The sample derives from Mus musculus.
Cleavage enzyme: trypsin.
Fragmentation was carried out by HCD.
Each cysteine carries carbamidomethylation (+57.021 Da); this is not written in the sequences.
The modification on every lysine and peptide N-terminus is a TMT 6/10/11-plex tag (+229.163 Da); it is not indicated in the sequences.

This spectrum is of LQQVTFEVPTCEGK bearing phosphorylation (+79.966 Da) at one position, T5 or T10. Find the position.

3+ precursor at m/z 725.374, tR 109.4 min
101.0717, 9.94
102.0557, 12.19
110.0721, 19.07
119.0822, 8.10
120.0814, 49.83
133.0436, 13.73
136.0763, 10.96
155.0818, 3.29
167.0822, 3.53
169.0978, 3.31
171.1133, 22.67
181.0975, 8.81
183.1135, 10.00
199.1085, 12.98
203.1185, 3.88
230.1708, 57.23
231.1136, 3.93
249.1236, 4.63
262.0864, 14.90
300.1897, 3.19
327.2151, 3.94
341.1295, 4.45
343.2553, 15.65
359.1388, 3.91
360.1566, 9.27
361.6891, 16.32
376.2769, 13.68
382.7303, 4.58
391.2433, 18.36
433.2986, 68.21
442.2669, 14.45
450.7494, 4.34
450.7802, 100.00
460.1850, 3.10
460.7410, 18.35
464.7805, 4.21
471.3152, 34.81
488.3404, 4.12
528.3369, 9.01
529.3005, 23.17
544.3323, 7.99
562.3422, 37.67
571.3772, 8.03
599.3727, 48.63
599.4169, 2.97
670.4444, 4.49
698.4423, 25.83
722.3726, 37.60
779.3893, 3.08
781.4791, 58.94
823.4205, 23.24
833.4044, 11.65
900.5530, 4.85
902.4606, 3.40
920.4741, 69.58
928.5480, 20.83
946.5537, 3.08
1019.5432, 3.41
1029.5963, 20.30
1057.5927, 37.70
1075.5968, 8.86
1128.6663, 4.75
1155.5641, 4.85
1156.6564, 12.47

The ions y6(2+) at 460.7410, y5 at 823.4205 and y6 at 920.4741 fit T5 and not T10. The site turns out to be T5: LQQVT[Phospho]FEVPTCEGK.

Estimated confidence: confident
Peaks accounted for: Q immonium (101.07) | E immonium (102.06) | F immonium (120.08) | C(cam) immonium (133.04) | PT-28 internal (171.11) | PT-18 internal (181.10) | PT internal (199.11) | intact tag (230.17) | TC internal (262.09) | PTC-18 internal (341.13) | b1 (343.26) | PTC internal (359.14) | y4(2+) (361.69) | y1 (376.28) | y2 (433.30) | y6(2+) (460.74) | b2 (471.32) | y3-18 (544.33) | y3 (562.34) | a3 (571.38) | b3 (599.37) | a4 (670.44) | b4 (698.44) | y4 (722.37) | b5-98 (781.48) | y5 (823.42) | y6-18 (902.46) | y6 (920.47) | b6-98 (928.55) | y7 (1019.54) | b7-98 (1057.59) | b7 (1155.56) | b8-98 (1156.66)